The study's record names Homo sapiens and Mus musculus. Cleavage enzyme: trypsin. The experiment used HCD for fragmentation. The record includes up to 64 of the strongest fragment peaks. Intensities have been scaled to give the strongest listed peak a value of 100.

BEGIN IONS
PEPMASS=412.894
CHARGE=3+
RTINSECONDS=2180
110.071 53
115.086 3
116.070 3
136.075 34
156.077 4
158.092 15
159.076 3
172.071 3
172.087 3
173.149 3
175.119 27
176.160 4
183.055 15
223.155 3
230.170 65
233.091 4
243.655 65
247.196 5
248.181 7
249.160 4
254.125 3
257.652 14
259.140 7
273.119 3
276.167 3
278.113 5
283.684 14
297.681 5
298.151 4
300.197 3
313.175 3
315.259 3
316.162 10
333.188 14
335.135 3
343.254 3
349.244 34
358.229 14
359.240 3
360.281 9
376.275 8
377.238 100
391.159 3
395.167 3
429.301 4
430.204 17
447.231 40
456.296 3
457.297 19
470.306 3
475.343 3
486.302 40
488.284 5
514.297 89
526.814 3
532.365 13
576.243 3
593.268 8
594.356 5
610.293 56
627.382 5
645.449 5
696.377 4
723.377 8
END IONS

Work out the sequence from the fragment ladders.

The precursor has m/z 412.894 and charge 3+, which gives a neutral mass of 1235.660 Da.

y series, read from the C-terminus, starting from water plus a proton (19.018):
y1 175.119: +156.101 = R
y2 276.167: +101.048 = T
y3 333.188: +57.021 = G
y4 447.231: +114.043 = N
y5 610.293: +163.062 = Y
y6 723.377: +113.084 = L/I
From the end of the y ladder to the whole peptide (MH+): 513.29 = perhaps F + H, after taking off the terminal +229.16 (order unknown)

b series, reading in from the N-terminus, initial value a proton (1.007):
b1 377.238: +376.231 = F with the terminal +229.16
b2 514.297: +137.059 = H
b3 627.382: +113.085 = L/I

Spectrum assigned to [TMT6plex]-FHIYNGTR (calc. 1235.661 Da). Caveat: nothing in these steps tells L from I.

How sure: 99%
Labelled peaks: 110.071 -> Imm-H, 136.075 -> Imm-Y, 158.092 -> y1-17, 159.076 -> internal GT, 172.071 -> internal NG, 175.119 -> y1, 230.170 -> intact tag, 257.652 -> b2(2+), 259.140 -> y2-17, 273.119 -> internal NGT, 276.167 -> y2, 278.113 -> internal YN, 316.162 -> y3-17, 333.188 -> y3, 335.135 -> internal YNG, 349.244 -> a1, 377.238 -> b1, 430.204 -> y4-17, 447.231 -> y4, 486.302 -> a2, 514.297 -> b2, 593.268 -> y5-17, 610.293 -> y5, 627.382 -> b3, 723.377 -> y6